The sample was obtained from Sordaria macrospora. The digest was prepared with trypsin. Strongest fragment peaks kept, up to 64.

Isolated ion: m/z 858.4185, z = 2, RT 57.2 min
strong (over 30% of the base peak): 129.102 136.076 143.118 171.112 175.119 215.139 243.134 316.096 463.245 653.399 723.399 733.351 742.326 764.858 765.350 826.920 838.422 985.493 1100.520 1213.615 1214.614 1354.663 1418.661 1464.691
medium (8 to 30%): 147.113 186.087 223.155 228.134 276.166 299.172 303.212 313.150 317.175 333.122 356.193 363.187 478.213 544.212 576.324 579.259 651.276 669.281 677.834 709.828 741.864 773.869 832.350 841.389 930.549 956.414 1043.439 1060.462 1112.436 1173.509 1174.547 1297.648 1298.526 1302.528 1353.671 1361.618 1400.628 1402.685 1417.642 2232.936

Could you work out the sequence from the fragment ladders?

Precursor m/z 858.4185 at 2+ works out to 1714.822 Da neutral mass.

From a start of water plus a proton (19.018), the y ions read from the C-terminal end:
y1 175.119: +156.101 = R
y2 303.212: +128.093 = K
y3 463.245: +160.033 = C(+57.02)
y4 576.324: +113.079 = L/I
y5 723.399: +147.075 = F
y6 838.422: +115.023 = D
y7 985.493: +147.071 = F
y8 1100.520: +115.027 = D
y9 1213.615: +113.095 = L/I
Last y ion to whole peptide (MH+): 502.21 = residues not identified by this step

Take a proton (1.007) as the start and read the b series from the N-terminus:
b2 171.112: +170.105 = a gap, perhaps A + V, or G + L/I
b3 299.172: +128.060 = Q
b4 356.193: +57.021 = G

Joining the ladders at b 356.193 and y 1213.615: 147.03 = M(+15.99)

The steps fix [170.105]QGM[+15.9949]LDFDFLC[+57.0215]KR, where a mass stands for residues that they leave open. Read L as L or I.

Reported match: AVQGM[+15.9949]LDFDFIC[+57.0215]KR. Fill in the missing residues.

170.105 = AV (calculated 170.106)
Its calculated mass is 1714.817 Da, and the precursor gives 1714.822.

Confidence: high
Peaks accounted for: {"175.12": "y1", "303.21": "y2", "463.25": "y3", "576.32": "y4", "723.40": "y5", "838.42": "y6", "985.49": "y7", "1100.52": "y8", "1213.62": "y9", "171.11": "b2", "299.17": "b3", "356.19": "b4", "1353.67": "y11-CH4SO", "1400.63": "y11-NH3", "764.86": "y12-NH3++", "143.12": "a2", "333.12": "QGM[+15.9949] internal"}